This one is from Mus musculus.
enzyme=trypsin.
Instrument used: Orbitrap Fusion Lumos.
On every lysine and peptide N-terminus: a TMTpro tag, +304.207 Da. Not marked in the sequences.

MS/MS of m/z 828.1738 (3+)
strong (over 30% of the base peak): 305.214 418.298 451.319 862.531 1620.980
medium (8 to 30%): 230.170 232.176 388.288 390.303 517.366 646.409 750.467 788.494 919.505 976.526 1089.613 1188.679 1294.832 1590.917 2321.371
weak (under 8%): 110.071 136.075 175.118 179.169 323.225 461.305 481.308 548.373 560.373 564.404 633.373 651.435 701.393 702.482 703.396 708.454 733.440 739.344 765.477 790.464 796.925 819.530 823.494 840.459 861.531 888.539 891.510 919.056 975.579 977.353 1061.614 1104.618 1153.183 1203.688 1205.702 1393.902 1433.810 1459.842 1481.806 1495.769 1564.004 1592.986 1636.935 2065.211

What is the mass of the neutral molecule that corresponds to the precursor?
Mass (neutral) 2481.500 Da, computed as (m/z − 1.00728) × 3.

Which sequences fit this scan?
LVESGEGLVKPGGSLK (confident)

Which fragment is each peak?
intact tag (305.214), a1 (390.303), b1 (418.298), y1 (451.319), b2 (517.366), y2 (564.404), b3 (646.409), y3 (651.435), int. GLVK (702.482), y4 (708.454), b4 (733.440), y5 (765.477), b5 (790.464), y6 (862.531), a6 (891.510), y13^2 (919.056), b6 (919.505), b7 (976.526), a8 (1061.614), b8 (1089.613), b9 (1188.679), y7 (1294.832), y8 (1393.902), y10 (1564.004), a10 (1592.986), b10 (1620.980), y15 (2065.211)

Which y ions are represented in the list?
y1, y2, y3, y4, y5, y6, y7, y8, y10, y13 and y15.